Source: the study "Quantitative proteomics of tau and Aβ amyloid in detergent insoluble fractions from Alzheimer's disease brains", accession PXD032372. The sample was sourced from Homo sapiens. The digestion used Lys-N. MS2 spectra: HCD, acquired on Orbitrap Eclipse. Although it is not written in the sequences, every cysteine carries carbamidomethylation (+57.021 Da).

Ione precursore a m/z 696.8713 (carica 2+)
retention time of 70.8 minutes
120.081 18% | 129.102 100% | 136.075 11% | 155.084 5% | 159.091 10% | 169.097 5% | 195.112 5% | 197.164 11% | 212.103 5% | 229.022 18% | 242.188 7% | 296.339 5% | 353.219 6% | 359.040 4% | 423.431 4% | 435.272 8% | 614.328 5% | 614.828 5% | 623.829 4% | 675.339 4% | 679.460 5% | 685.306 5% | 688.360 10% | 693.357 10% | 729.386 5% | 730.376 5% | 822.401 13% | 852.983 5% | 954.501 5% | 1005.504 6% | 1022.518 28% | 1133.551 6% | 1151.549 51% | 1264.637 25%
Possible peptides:
* KIESLEEEIRF	secure
Calculated monoisotopic mass: 1391.7296 Da
Mass error: -1.1 ppm
Share of listed intensity explained: 49%
Backbone bonds with an ion: 7 of 10
From protein: Glial fibrillary acidic protein (GFAP, P14136)
Position in protein: 189-199
Protein's organism: Homo sapiens
Measured neutral mass: 1391.728 Da
Specificity: one end was not made by the enzyme
Order not fixed by the main ion series: S4-L5, I9-R10
Peak assignments:
- y_3, 435.272
- y_5, 693.357
- y_6, 822.401
- y_8, 1022.518
- y_9, 1151.549
- y_10, 1264.637
- b_2, 242.188
- b_10++, 614.328
- y_5-H2O, 675.339
- y_8-NH3, 1005.504
- y_9-H2O, 1133.551
- y_10-H2O++, 623.829
- b_3-H2O, 353.219
- precursor-NH3++, 688.360
- immonium F, 120.081
- b_10++ 13C, 614.828